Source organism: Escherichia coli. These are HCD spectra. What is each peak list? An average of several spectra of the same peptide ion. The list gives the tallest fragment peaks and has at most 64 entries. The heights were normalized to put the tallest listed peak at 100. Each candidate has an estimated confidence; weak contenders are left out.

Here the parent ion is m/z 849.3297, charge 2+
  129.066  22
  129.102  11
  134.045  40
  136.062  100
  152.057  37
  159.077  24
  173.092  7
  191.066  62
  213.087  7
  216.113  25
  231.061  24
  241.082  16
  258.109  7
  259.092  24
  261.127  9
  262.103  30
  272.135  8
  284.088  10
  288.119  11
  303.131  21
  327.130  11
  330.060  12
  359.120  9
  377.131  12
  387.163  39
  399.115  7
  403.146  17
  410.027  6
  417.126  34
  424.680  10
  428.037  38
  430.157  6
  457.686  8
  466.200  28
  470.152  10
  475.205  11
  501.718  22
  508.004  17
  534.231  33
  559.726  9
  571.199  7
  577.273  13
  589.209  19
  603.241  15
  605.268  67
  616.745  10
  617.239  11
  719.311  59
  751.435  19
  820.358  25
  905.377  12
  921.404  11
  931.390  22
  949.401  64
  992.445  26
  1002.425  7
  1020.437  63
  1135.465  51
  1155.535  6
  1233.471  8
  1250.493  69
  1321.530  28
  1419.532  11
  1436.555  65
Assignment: RDDFANETADDADAGD 99%
Calculated mass: 1696.6449 Da
Matched intensity: 67%
Bonds covered: 13 of 15
Residues whose order the peaks leave open: R1-D2, E7-T8
Interpreted peaks:
internal AG: 129.066
y1: 134.045
internal TA: 173.092
y2: 191.066
internal DD: 231.061
internal ADA: 258.109
y3: 262.103
b2: 272.135
internal TAD: 288.119
y4-H2O: 359.120
y4: 377.131
b3: 387.163
internal TADD: 403.146
internal DDAD: 417.126
y5-H2O: 430.157
b8-H2O++: 466.200
b8++: 475.205
b9-H2O++: 501.718
b4: 534.231
b10-NH3++: 559.726
a5: 577.273
b5: 605.268
b11-H2O++: 616.745
b11-NH3++: 617.239
b6: 719.311
a8: 921.404
b8-H2O: 931.390
b8: 949.401
a9: 992.445
b9-H2O: 1002.425
b9: 1020.437
b10: 1135.465
b11-NH3: 1233.471
b11: 1250.493
b12: 1321.530
b13-NH3: 1419.532
b13: 1436.555